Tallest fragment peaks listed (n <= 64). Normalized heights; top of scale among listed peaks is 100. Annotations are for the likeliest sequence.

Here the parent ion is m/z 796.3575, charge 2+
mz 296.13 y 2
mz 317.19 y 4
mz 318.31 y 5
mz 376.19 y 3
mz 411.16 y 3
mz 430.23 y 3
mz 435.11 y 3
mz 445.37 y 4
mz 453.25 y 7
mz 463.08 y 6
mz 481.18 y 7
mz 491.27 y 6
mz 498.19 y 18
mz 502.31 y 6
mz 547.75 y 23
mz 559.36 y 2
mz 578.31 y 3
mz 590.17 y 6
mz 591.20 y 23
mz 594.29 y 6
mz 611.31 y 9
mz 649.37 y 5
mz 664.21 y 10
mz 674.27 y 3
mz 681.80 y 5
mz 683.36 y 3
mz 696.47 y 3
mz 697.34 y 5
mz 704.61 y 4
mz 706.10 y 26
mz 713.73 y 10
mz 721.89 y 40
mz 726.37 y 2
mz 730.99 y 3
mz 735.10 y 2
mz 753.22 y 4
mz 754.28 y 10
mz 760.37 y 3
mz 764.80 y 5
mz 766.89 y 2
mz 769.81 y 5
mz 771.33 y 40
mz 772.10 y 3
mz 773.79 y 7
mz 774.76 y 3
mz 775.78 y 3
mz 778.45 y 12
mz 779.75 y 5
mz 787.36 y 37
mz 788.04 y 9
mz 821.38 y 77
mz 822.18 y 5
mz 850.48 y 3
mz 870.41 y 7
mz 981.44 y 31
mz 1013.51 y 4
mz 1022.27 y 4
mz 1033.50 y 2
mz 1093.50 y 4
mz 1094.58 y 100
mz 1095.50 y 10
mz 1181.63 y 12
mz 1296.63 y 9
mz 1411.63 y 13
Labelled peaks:
| m/z | ion |
|---|---|
| 296.13 | y2+ |
| 317.19 | a1+ |
| 411.16 | y3+ |
| 481.18 | y4-NH3+ |
| 498.19 | y4+ |
| 559.36 | b3+ |
| 594.29 | y5-NH3+ |
| 611.31 | y5+ |
| 754.28 | y6-NH3+ |
| 771.33 | y6+ |
| 787.36 | prec-H2O++ |
| 821.38 | b5+ |
| 870.41 | y7+ |
| 981.44 | b6+ |
| 1033.50 | y8+ |
| 1094.58 | b7+ |
| 1095.50 | b7+ 13C |
| 1181.63 | b8+ |
| 1296.63 | b9+ |
Putative peptide: (tmt)-DVDYVC(cam)ISDNY
Certainty: firm
Modifications: a TMT 6/10/11-plex tag on the N-terminus and carbamidomethylation on C6; Chemical formula: C66[13C]4H103N14[15N]O25S; Precursor error: -4.4 ppm; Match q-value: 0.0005; Measured neutral mass: 1590.700 Da; Order not shown by the fragments: D1-D3, N10-Y11

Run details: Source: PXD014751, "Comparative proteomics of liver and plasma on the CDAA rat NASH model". The sample comes from Rattus norvegicus. Experimental condition: strain: Han Wistar (RjHan:WI); time: 12 weeks on diet; diet: CDAA and CSAA animals mixed in one TMT plex. Digestion of the proteins employed trypsin. These are CID spectra acquired on Orbitrap Fusion Lumos. Fragment tolerance: 0.5 m/z.